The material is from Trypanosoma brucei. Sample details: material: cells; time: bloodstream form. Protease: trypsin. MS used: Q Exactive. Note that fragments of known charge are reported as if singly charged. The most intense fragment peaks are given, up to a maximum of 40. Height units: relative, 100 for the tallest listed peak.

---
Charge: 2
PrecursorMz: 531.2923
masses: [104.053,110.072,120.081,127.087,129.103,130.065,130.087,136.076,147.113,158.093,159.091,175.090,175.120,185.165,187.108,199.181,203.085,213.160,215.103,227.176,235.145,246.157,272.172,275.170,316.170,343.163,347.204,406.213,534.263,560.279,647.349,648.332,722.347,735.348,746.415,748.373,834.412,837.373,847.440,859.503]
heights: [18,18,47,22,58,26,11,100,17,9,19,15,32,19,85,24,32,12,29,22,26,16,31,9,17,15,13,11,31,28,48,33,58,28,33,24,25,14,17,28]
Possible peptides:
#1 AMLVLSNTGR - 99%
PTMs: none
Elemental formula: C44H80N14O14S
Neutral mass: 1060.570 Da
Fragment ions: 175.120 [y(1)]; 534.263 [y(5)]; 647.349 [y(6)]; 746.415 [y(7)]; 859.503 [y(8)]; 203.085 [b(2)]; 316.170 [b(3)]; 158.093 [y(1)-NH3]; 175.090 [a(2)]; 104.053 [imm(M)]